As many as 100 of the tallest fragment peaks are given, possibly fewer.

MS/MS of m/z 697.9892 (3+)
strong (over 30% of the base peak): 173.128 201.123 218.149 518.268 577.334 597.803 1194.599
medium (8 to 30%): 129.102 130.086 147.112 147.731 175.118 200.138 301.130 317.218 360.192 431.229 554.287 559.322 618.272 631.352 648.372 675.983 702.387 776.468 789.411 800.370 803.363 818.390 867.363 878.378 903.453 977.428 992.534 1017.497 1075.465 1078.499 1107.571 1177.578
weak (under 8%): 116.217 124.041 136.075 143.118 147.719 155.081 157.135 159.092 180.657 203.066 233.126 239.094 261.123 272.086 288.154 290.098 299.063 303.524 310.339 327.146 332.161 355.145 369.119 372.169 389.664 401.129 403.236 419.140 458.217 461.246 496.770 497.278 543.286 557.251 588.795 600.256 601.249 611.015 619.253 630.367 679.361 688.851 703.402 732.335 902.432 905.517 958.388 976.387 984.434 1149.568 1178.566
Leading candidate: YHAANC[Carbamidomethyl]TSAVNNSAIGGASAR, 99%
PTMs: carbamidomethylation on C6
Formula: C84H134N30O31S
Monoisotopic mass: 2090.9552 Da
Intensity explained: 18%
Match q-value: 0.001
Stretches of unproven order: Y1-H2, A4-N5, C6-A9, G17-A20
Fragment matches:
m/z 518.268: y6
m/z 631.352: y7
m/z 175.118: y1
m/z 702.387: y8
m/z 1075.465: b10
m/z 1017.497: y11
m/z 903.453: y10
m/z 301.130: b2
m/z 789.411: y9
m/z 976.387: b9
m/z 958.388: b9-H2O
m/z 461.246: y5
m/z 372.169: b3
m/z 557.251: b5
m/z 136.075: imm Y

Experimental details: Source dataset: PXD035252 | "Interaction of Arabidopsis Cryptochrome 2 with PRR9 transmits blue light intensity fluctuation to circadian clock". In terms of species, the sample is from Arabidopsis thaliana. The sample: genotype: PRR9:PRR9-GFP transgenic; material: seedlings; treatment: blue light 40 µmol m-2 s-1; time: 5 h blue light from ZT0 (ZT5); medium: MS medium with 3% sucrose; extract: GFP-Trap immunoprecipitation of PRR9-GFP, on-bead trypsin digest. The protease here was trypsin. The mass spectrometer used was Orbitrap Fusion Lumos, with HCD as the fragmentation method.